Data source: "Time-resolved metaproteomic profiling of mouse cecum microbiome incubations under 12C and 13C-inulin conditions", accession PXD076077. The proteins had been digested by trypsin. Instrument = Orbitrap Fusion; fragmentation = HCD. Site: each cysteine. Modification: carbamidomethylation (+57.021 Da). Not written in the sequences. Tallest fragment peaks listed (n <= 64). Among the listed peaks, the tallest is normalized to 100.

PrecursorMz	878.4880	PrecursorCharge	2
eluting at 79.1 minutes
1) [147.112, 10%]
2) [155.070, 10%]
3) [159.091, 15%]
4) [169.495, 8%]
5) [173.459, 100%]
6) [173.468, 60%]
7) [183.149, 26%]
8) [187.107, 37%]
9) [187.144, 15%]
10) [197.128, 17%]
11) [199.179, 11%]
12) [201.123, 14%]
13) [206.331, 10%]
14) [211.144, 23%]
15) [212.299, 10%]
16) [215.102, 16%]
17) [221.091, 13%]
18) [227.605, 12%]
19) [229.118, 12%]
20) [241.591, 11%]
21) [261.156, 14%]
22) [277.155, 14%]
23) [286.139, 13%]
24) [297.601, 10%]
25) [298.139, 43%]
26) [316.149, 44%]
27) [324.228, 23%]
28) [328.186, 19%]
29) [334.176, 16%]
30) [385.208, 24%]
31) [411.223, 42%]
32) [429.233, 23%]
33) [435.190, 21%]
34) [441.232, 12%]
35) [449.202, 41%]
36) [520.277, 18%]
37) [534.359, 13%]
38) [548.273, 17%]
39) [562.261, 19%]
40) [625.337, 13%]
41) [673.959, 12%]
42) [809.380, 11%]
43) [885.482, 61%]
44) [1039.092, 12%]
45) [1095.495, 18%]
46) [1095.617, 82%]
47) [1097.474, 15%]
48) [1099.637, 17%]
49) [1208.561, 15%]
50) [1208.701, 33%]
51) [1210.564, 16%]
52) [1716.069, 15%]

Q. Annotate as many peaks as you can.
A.
y1	147.112
imm. W	159.091
b2	221.091
y2	261.156
internal-GID	286.139
internal-LPI	324.228
internal-IDV	328.186
b3	334.176
internal-GIDV	385.208
b4	449.202
a5	520.277
b5	548.273
y4	562.261
internal-PIIWD	625.337
y7	885.482
y9	1095.617
y10	1208.701

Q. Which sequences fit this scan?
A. YGIDVLPIPIIWDNK
Certainty: 99%
Next best: none

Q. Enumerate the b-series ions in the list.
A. b2, b3, b4 and b5.